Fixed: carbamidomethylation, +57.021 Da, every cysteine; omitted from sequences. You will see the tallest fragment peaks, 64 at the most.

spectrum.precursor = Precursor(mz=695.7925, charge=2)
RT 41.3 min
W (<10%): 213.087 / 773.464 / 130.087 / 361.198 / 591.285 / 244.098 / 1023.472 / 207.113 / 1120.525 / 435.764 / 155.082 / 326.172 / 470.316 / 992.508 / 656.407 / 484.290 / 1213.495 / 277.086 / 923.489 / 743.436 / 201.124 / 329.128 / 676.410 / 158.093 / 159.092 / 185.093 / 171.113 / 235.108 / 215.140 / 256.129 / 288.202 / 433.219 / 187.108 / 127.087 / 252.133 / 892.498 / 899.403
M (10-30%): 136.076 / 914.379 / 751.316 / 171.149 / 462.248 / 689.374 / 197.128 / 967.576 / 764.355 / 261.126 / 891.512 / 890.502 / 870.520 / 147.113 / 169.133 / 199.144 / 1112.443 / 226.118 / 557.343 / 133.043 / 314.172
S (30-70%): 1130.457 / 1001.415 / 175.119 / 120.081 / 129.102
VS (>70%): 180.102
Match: LM[Oxidation]ESYCETWR
Reliability: very strong
Alternative assignments: none
Mods: oxidation on M2
Elemental formula: C59H87N15O20S2
Theoretical neutral mass: 1389.5693 Da
Precursor mass error: +0.8 ppm
Share of listed intensity explained: 37%
Backbone bonds with an ion: 8 of 9
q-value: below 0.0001
Protein match: Collagen alpha-1(XVIII) chain (Col18a1, P39061)
Location: 1720-1729
Species: Mus musculus
Measured neutral mass: 1389.570 Da
Order taken from the database: L1-M2
Matched peaks: 133.043 imm(C(cam)) | 136.076 imm(Y) | 158.093 y1-NH3+ | 159.092 imm(W) | 175.119 y1+ | 197.128 b2-CH4SO+ | 261.126 b2+ | 326.172 b3-CH4SO+ | 361.198 y2+ | 462.248 y3+ | 591.285 y4+ | 751.316 y5+ | 914.379 y6+ | 1001.415 y7+ | 1112.443 y8-H2O+ | 1130.457 y8+ | 1213.495 y9-CH4SO+

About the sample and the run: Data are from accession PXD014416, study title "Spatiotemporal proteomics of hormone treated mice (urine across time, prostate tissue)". Species sampled: Mus musculus. The sample: material: prostate; treatment: untreated; time: 8 weeks. Peptides were generated by digestion with trypsin. Mass spectrometer: Q Exactive. Fragmentation method: HCD.